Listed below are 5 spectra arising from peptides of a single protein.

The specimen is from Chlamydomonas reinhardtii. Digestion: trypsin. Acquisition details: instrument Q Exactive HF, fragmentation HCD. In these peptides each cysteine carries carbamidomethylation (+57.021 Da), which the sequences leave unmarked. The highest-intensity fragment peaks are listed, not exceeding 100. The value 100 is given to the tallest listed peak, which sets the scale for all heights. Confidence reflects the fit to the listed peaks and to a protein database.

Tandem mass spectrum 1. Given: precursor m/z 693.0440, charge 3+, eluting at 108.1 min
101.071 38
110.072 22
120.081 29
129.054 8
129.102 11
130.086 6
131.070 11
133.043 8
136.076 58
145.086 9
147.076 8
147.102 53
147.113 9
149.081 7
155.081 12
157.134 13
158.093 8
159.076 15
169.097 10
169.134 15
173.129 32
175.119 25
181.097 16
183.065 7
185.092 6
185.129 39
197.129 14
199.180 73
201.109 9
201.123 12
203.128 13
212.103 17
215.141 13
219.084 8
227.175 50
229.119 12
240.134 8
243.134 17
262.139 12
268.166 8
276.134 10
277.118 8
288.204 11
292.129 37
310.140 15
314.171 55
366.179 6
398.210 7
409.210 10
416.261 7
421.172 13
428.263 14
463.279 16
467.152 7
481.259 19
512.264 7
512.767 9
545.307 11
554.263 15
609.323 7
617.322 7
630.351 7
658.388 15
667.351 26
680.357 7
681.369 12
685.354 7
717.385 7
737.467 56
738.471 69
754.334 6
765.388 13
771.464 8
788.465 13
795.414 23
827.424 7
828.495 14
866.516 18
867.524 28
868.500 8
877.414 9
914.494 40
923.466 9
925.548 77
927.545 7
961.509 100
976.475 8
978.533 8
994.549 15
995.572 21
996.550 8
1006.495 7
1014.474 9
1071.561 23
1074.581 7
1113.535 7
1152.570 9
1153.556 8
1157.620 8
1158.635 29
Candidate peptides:
* DRPNALQAGTQPGLLEQLR - very high
What each peak is:
101.071,Imm-Q
158.093,y1-NH3
175.119,y1
288.204,y2
398.210,b7^2
416.261,y3
463.279,y8^2
512.767,b10^2
545.307,y4
554.263,b5
658.388,y5
667.351,b6
771.464,y6
795.414,b7
828.495,y7
923.466,b9
925.548,y8
1006.495,b10-H2O
1152.570,b11

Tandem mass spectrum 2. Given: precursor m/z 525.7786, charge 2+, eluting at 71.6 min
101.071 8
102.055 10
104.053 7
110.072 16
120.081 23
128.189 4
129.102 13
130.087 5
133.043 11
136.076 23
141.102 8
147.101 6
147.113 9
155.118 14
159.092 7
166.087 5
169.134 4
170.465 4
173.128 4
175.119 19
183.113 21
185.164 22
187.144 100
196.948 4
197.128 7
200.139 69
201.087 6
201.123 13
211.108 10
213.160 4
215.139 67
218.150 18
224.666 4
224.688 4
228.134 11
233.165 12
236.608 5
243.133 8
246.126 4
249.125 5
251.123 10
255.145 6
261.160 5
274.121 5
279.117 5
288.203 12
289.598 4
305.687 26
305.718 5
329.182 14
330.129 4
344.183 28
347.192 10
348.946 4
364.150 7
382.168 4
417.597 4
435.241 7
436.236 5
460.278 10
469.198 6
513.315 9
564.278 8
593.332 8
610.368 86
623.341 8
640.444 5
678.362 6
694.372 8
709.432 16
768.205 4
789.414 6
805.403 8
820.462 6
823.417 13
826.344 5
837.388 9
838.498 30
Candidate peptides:
* NLEAYLEAK - very high
What each peak is:
102.055,Imm-E
129.102,y1-H2O
130.087,y1-NH3
136.076,Imm-Y
147.113,y1
200.139,a2
201.123,y2-NH3
211.108,b2-NH3
218.150,y2
228.134,b2
329.182,a3
347.192,y3
364.150,int EAY
460.278,y4
623.341,y5
694.372,y6
805.403,y7-H2O
823.417,y7

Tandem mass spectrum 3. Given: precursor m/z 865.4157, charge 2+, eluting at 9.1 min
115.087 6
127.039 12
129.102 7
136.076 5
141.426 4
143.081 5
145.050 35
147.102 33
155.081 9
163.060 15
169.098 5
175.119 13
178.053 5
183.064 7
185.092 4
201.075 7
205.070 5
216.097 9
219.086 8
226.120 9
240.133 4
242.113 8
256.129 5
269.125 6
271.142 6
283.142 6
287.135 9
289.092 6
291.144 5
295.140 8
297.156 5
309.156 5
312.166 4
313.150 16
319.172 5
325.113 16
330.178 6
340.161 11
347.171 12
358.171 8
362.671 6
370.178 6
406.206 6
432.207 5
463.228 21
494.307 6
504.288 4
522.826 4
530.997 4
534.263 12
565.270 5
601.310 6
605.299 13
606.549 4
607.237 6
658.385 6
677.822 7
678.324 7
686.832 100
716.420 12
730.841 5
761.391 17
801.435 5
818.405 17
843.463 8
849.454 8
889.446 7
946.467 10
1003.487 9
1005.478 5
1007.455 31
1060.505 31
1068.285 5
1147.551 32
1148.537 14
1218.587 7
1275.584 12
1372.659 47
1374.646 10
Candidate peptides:
* AAAGSPGASGGGAGGVAAGSSGR - very high
What each peak is:
115.087,a2
143.081,b2
155.081,int PG
175.119,y1
185.092,int SP
216.097,int AGS
226.120,int PGA
242.113,int GSP
271.142,b4
287.135,int AAGS
313.150,int AGSP
319.172,y3
330.178,a5
340.161,b5-H2O
358.171,b5
406.206,y4
463.228,y5
534.263,y6
565.270,b8-H2O
605.299,y7
677.822,y18-H2O^2
678.324,y18-NH3^2
686.832,y18^2
761.391,y9
818.405,y10
889.446,y11
946.467,y12
1003.487,y13
1060.505,y14
1147.551,y15
1218.587,y16
1275.584,y17
1372.659,y18

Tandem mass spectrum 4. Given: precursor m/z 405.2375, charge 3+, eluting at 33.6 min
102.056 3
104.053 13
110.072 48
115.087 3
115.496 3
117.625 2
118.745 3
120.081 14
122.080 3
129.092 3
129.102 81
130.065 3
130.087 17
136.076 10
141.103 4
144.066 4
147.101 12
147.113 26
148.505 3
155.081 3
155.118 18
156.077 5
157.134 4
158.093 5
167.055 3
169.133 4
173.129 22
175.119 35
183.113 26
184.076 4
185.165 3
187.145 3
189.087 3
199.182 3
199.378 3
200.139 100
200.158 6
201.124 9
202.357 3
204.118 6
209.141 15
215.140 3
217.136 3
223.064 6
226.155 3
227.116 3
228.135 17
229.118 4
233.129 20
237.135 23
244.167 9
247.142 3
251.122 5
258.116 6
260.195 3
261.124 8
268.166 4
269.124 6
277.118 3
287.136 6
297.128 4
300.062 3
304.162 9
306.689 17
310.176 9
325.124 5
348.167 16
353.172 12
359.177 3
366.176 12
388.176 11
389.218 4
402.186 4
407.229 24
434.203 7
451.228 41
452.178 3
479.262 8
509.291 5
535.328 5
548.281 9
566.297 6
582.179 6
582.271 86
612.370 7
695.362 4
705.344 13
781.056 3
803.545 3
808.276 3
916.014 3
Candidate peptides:
* HVELSLKPYK - very high
What each peak is:
102.056,Imm-E
110.072,Imm-H
129.102,y1-H2O
130.087,y1-NH3
136.076,Imm-Y
147.113,y1
204.118,y3^2
209.141,a2
237.135,b2
268.166,y4^2
310.176,y2
348.167,b3-H2O
366.176,b3
389.218,y3-H2O
407.229,y3
479.262,b4
535.328,y4
548.281,b5-H2O
566.297,b5

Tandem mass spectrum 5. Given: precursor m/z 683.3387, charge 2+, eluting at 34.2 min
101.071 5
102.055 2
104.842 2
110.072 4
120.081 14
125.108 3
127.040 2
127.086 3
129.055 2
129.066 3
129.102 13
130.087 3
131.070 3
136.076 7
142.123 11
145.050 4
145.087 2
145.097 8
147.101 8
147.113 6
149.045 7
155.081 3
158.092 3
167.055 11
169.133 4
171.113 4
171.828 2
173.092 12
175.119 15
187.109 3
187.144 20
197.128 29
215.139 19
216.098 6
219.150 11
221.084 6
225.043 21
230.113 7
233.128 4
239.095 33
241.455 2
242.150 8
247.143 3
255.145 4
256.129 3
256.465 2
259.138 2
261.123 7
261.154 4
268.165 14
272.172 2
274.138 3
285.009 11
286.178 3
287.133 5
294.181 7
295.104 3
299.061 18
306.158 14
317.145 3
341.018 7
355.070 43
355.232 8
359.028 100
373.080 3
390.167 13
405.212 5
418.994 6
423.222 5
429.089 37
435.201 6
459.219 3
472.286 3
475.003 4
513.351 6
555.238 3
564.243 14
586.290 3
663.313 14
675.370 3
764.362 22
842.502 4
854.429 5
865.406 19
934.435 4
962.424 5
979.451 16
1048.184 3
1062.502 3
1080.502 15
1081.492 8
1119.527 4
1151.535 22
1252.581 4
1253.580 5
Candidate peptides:
* LTATNTTVEEMR - very high
What each peak is:
102.055,Imm-E
158.092,y1-NH3
175.119,y1
187.144,a2
197.128,b2-H2O
215.139,b2
256.129,int TAT-H2O
268.165,b3-H2O
274.138,int TAT
286.178,b3
287.133,int ATN
306.158,y2
317.145,int TNT
435.201,y3
564.243,y4
663.313,y5
764.362,y6
865.406,y7
962.424,y8-NH3
979.451,y8
1062.502,y9-H2O
1080.502,y9
1151.535,y10
1252.581,y11
1253.580,y11+i

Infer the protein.
AAA+ ATPase domain-containing protein (CHLRE_06g265950v5, A0A2K3DN16).